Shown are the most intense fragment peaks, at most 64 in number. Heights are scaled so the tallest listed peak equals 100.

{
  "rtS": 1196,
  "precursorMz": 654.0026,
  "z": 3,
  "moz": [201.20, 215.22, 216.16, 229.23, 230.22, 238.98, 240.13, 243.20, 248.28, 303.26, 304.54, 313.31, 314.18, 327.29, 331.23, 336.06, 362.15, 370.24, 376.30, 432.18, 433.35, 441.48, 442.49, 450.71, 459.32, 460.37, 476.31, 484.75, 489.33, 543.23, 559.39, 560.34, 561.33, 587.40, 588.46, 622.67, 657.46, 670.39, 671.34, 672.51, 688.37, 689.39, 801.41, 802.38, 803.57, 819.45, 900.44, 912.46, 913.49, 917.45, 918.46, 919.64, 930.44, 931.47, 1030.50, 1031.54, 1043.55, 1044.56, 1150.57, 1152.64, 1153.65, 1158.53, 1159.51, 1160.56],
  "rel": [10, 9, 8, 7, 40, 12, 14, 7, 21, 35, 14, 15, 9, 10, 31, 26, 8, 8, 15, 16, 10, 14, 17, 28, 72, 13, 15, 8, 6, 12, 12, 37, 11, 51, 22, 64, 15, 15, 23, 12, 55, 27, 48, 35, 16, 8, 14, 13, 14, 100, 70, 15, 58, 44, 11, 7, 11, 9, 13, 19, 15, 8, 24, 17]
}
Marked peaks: 432.18 -> y3 +EQR | 560.34 -> y4 +Q | 801.41 -> y6 +LQ | 930.44 -> y7 +E | 1043.55 -> y8 +I | 1158.53 -> y9 +D | 331.23 -> b1 +(tmt)-T | 459.32 -> b2 +Q | 587.40 -> b3 +Q | 917.45 -> b6 +TND | 1030.50 -> b7 +I | 1159.51 -> b8 +E | 543.23 -> y4-NH3 | 912.46 -> y7-H2O | 913.49 -> y7-NH3 | 900.44 -> b6-NH3 | 559.39 -> a3 | 303.26 -> y2 or a1 | 670.39 -> b4-H2O or y5-H2O | 671.34 -> b4-NH3 or y5-NH3 | 688.37 -> y5 or b4 | 460.37 -> b2 M+1 | 561.33 -> y4 M+1 | 588.46 -> b3 M+1 | 918.46 -> b6 M+1 | 931.47 -> y7 M+1 | 1031.54 -> b7 M+1 | 1160.56 -> b8 M+1
Ranked matches:
1. (tmt)-TQQTNDIELQQEQR 99%
Molecular formula: C77[13C]4H135N24[15N]O31; Explained intensity: 59%; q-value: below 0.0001; From protein: Beta-mannosidase (Manba, Q8K2I4); Residues: 260-273; Organism: Mus musculus; Observed mass: 1958.986 Da

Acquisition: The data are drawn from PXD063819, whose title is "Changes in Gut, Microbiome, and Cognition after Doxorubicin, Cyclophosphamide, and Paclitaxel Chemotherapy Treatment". The sample comes from Mus musculus. The peptides come from proteins digested with trypsin. The instrument in this experiment was Orbitrap Eclipse. Expect fragment mass errors of up to 0.5 m/z.